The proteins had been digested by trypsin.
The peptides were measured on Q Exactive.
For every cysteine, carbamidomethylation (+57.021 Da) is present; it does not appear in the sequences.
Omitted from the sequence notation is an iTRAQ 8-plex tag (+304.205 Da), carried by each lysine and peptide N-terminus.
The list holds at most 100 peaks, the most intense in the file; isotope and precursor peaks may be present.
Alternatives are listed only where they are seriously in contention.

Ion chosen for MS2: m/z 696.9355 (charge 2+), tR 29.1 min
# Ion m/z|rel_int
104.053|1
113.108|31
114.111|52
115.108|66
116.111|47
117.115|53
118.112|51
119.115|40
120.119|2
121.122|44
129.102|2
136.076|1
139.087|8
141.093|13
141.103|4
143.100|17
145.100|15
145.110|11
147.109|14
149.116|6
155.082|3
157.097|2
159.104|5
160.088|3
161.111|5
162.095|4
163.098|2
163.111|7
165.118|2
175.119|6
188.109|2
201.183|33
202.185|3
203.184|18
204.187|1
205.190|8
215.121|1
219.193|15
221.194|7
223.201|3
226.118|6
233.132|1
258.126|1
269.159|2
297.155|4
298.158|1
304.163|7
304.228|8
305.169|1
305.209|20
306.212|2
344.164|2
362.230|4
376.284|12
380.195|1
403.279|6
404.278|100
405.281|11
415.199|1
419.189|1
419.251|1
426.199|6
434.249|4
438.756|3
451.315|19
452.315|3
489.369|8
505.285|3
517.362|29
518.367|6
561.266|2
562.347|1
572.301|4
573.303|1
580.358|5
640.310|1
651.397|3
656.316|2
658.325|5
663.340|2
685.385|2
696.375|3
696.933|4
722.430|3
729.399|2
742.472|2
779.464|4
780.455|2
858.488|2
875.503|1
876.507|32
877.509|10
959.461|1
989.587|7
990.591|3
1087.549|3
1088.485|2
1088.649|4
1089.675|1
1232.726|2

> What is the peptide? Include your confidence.
VIPGAAEK
Match confidence: 99%

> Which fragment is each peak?
404.28 [b1] | 115.11 [tag reporter] | 117.12 [tag reporter] | 114.11 [tag reporter] | 118.11 [tag reporter] | 116.11 [tag reporter] | 121.12 [tag reporter] | 119.12 [tag reporter] | 876.51 [y6] | 113.11 [tag reporter] | 517.36 [b2] | 305.21 [cleaved tag] | 451.32 [y1] | 376.28 [a1] | 405.28 [b1 iso1] | 877.51 [y6 iso1] | 489.37 [a2] | 989.59 [y7] | 426.20 [internal PGAAE] | 518.37 [b2 iso1] | 226.12 [internal PGA] | 580.36 [y2] | 297.16 [internal PGAA] | 696.93 [precursor++] | 651.40 [y3] | 722.43 [y4] | 452.32 [y1 iso1] | 155.08 [internal PG] | 990.59 [y7 iso1] | 438.76 [y6++] | 120.12 [tag reporter] | 858.49 [y6-H2O] | 306.21 [cleaved tag iso1] | 742.47 [b5] | 562.35 [y2-H2O] | 298.16 [internal PGAA iso1]

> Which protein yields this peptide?
Septin-2 (SEPTIN2, Q15019), residues 67 to 74.